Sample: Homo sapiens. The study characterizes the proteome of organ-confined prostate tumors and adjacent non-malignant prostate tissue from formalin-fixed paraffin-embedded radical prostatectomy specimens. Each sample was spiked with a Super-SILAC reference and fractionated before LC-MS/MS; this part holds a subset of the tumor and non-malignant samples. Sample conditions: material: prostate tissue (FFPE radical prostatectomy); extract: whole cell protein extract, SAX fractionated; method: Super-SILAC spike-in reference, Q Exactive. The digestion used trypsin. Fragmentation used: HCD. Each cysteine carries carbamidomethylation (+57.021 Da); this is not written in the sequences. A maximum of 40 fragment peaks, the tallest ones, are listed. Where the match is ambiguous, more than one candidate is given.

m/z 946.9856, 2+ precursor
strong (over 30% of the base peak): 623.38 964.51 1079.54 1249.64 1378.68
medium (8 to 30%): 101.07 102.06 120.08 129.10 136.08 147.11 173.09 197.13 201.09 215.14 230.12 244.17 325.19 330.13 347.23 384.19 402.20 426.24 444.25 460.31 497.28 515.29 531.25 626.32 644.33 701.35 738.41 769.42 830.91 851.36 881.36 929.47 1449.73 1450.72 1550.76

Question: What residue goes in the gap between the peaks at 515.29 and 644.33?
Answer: The match is glutamate (E): gap 129.04, residue mass 129.04.

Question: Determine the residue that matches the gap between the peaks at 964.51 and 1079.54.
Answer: The interval measures 115.03 and matches aspartate (D), residue mass 115.03.

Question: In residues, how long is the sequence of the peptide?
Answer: Length: 17 residues.

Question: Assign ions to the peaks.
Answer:
mz,ion
147.11,y1
347.23,y3
460.31,y4
623.38,y5
738.41,y6
964.51,y8
1079.54,y9
1249.64,y11
1378.68,y12
1449.73,y13
1550.76,y14
215.14,b2
444.25,b4
515.29,b5
644.33,b6
701.35,b7
929.47,b9
129.10,y1-H2O
830.91,y15-H2O++
197.13,b2-H2O
325.19,b3-H2O
426.24,b4-H2O
497.28,b5-H2O
626.32,b6-H2O
173.09,int TA
201.09,int AE
230.12,int TQ
402.20,int TQTA
101.07,immonium Q
102.06,immonium E
136.08,immonium Y
1450.72,y13 isotope

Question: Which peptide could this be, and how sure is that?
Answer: ITQTAEGLDPEN[+0.9840]YLSIK
Match probability: 0.99

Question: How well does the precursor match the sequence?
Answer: Using the theoretical m/z of 946.9780, one obtains an error of +8.0 ppm.